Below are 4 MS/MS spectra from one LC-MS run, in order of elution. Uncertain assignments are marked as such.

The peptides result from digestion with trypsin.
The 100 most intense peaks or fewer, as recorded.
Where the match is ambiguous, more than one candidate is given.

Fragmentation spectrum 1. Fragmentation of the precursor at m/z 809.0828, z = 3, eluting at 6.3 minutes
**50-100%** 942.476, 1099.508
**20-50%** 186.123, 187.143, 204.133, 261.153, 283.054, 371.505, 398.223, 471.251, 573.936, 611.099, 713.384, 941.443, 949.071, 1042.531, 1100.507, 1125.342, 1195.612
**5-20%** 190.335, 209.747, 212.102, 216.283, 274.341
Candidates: {"VGGKEEITQVATISANSDH[+57.0215]NIGK": "doubtful, 25%", "VGGKEEITQVATISANSD[+57.0215]HNIGK": "doubtful, 5%", "VGGKEEITQVATISANSDHNIGK[+57.0215]": "doubtful, 5%"}
Localization is not certain.
Fragment annotation, taking the likeliest candidate: 186.123 [a3]; 204.133 [y2]; 471.251 [b5]; 713.384 [b7]; 941.443 [y8]; 942.476 [b9]; 1042.531 [y19^2]; 1099.508 [y10]; 1100.507 [y10 iso1]; 1195.612 [b12-18]

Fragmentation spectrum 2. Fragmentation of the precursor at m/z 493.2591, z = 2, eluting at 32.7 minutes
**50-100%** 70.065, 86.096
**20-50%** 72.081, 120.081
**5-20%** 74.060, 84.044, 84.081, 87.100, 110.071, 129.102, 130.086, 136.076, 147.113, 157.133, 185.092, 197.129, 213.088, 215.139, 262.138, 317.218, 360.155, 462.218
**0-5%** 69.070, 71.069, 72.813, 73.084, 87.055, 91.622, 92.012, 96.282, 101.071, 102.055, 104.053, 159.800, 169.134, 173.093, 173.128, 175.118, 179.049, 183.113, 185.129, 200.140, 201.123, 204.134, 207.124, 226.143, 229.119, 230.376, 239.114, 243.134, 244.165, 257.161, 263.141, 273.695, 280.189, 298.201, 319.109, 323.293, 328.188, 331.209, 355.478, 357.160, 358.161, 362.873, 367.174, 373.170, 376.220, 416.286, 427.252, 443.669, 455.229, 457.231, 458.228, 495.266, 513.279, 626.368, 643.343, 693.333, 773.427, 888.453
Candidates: {"PDFIHTQK": "fairly confident, 90%"}
Modified residues: none | Error: +0.8 ppm | Matched intensity: 68% | Cleavages seen: 6 of 7 | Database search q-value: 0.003
Fragment annotation: 70.065 [imm P]; 71.069 [imm P iso1]; 74.060 [imm T]; 84.044 [imm Q-17]; 84.081 [imm K-17]; 86.096 [imm L/I]; 87.100 [imm L/I iso1]; 101.071 [imm Q]; 110.071 [imm H]; 120.081 [imm F]; 129.102 [y1-18]; 130.086 [y1-17]; 147.113 [y1]; 185.092 [a2]; 213.088 [b2]; 239.114 [HT internal]; 257.161 [y2-18]; 360.155 [b3]; 367.174 [HTQ internal]; 376.220 [y3]; 455.229 [b4-18]; 495.266 [y4-18]; 513.279 [y4]; 626.368 [y5]; 693.333 [b6-18]; 773.427 [y6]; 888.453 [y7]

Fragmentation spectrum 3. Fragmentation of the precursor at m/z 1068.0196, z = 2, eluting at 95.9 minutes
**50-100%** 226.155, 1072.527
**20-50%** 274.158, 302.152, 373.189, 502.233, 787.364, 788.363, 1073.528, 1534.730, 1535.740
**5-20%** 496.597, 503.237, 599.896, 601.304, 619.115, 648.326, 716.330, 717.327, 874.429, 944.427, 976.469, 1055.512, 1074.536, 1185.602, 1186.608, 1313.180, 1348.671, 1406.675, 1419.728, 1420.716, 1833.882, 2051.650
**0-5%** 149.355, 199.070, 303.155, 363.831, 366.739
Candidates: {"[+57.0215]-LMAEVDAYIPTPERDTEK": "leaning, 75%"}
Fragment annotation: 274.158 [a2]; 302.152 [b2]; 303.155 [b2 iso1]; 373.189 [b3]; 502.233 [b4]; 503.237 [b4 iso1]; 601.304 [b5]; 648.326 [y5]; 716.330 [b6]; 787.364 [b7]; 788.363 [b7 iso1]; 874.429 [y7]; 1055.512 [y9-17]; 1072.527 [y9]; 1073.528 [y9 iso1]; 1074.536 [y9 iso2]; 1185.602 [y10]; 1348.671 [y11]; 1419.728 [y12]; 1534.730 [y13]; 1535.740 [y13 iso1]; 1833.882 [y16]

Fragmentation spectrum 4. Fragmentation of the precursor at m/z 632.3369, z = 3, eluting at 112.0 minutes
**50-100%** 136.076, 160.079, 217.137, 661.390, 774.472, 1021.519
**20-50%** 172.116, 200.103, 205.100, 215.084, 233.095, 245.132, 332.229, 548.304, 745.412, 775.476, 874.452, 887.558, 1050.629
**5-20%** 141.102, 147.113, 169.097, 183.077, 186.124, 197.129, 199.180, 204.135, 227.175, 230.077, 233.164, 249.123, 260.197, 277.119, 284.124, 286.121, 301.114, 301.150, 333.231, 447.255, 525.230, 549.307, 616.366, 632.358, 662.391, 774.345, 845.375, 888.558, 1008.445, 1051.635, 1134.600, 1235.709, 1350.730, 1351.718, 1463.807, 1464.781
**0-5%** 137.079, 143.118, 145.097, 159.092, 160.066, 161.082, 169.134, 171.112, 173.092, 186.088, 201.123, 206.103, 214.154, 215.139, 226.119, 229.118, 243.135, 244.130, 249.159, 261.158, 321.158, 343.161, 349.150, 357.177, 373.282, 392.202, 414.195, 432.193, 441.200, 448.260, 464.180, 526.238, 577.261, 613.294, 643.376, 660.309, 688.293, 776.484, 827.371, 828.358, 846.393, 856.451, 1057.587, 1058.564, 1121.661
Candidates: {"MTAQLDNAYILLTDKK[+57.0215]": "tentative, 60%", "MTAQLDNAYILLTDK[+57.0215]K": "doubtful, 15%"}
Localization is not certain.
Fragment annotation, taking the likeliest candidate: 136.076 [imm Y]; 137.079 [imm Y iso1]; 145.097 [TA-28 internal]; 173.092 [TA internal]; 186.088 [NA internal]; 186.124 [y1-18]; 197.129 [LT-18 internal]; 199.180 [IL-28 internal]; 200.103 [AQ internal]; 201.123 [LD-28 internal]; 204.135 [y1]; 205.100 [a2]; 206.103 [a2 iso1]; 215.084 [b2-18]; 215.139 [LT internal]; 227.175 [IL internal]; 229.118 [LD internal]; 230.077 [DN internal]; 233.095 [b2]; 244.130 [DK internal]; 286.121 [b3-18]; 301.114 [DNA internal]; 301.150 [TAQ internal]; 332.229 [y2]; 333.231 [y2 iso1]; 343.161 [LDN internal]; 349.150 [NAY internal]; 357.177 [QLD internal]; 432.193 [b4]; 447.255 [y3]; 448.260 [y3 iso1]; 464.180 [DNAY internal]; 548.304 [y4]; 549.307 [y4 iso1]; 643.376 [y5-18]; 660.309 [b6]; 661.390 [y5]; 662.391 [y5 iso1]; 774.345 [b7]; 774.472 [y6]; 775.476 [y6 iso1]; 776.484 [y6 iso2]; 827.371 [b8-18]; 828.358 [b8-17]; 845.375 [b8]; 887.558 [y7]; 888.558 [y7 iso1]; 1008.445 [b9]; 1050.629 [y8]; 1051.635 [y8 iso1]; 1121.661 [y9]; 1235.709 [y10]; 1350.730 [y11]; 1463.807 [y12]